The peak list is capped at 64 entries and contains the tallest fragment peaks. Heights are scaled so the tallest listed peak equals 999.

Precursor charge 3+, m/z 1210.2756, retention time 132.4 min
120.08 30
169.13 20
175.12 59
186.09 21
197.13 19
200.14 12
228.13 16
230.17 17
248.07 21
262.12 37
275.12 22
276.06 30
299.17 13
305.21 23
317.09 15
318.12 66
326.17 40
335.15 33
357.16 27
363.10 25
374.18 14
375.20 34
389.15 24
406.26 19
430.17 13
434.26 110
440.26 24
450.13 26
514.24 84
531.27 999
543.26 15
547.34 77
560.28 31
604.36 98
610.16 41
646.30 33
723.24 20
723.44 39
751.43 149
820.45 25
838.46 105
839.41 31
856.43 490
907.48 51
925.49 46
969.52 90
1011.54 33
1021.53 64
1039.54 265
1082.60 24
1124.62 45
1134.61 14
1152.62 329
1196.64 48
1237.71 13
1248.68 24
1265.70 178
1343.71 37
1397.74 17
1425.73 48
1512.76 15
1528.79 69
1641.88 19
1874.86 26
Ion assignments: 175.12 (y1 +R) | 335.15 (y2 +C(+57.02)) | 531.27 (y4 +PV) | 646.30 (y5 +D) | 856.43 (y7 +PL) | 969.52 (y8 +L) | 1082.60 (y9 +L) | 1196.64 (y10 +N) | 1343.71 (y11 +F) | 1528.79 (y13 +GQ) | 1641.88 (y14 +L) | 434.26 (b1 +(+304.21)-E) | 547.34 (b2 +L) | 604.36 (b3 +G) | 751.43 (b4 +F) | 838.46 (b5 +S) | 925.49 (b6 +S) | 1039.54 (b7 +N) | 1152.62 (b8 +L) | 1265.70 (b9 +L) | 1425.73 (b10 +C(+57.02)) | 1512.76 (b11 +S) | 1874.86 (b14 +SC(+57.02)D) | 318.12 (y2-17) | 514.24 (y4-17) | 839.41 (y7-17) | 820.45 (b5-18) | 907.48 (b6-18) | 1021.53 (b7-18) | 1134.61 (b8-18) | 1248.68 (b9-17) | 406.26 (a1) | 723.44 (a4) | 1011.54 (a7) | 1124.62 (a8) | 1237.71 (a9) | 1397.74 (a10) | 169.13 (internal PV-28) | 186.09 (internal GQ) | 197.13 (internal PV) | 200.14 (internal NL-28) | 228.13 (internal NL) | 248.07 (internal C(+57.02)S) | 262.12 (internal FN) | 276.06 (internal C(+57.02)D) | 299.17 (internal LGQ) | 326.17 (internal PLD) | 357.16 (internal PVC(+57.02)) | 363.10 (internal SC(+57.02)D) | 375.20 (internal FNL) | 389.15 (internal C(+57.02)DL) | 450.13 (internal SSC(+57.02)D) | 120.08 (imm F) | 305.21 (cleaved tag)
Peptide candidates:
1. (+304.21)-ELGFSSNLLC(+57.02)SSC(+57.02)DLLGQFNLLPLDPVC(+57.02)R | near certain
Molecular formula: C152[13C]7H255N39[15N]2O49S3 | Theoretical neutral mass: 3627.8060 Da | Matched intensity: 95% | Source protein: Selenoprotein F (Selenof, Q9ERR7) | Precursor neutral mass: 3627.805 Da

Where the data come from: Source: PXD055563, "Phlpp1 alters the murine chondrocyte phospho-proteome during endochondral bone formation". Organism: Mus musculus. Sample details: material: chondrocytes; extract: total protein (unenriched); fraction: 04. Digestion of the proteins employed trypsin. Instrument used: Orbitrap Fusion Lumos.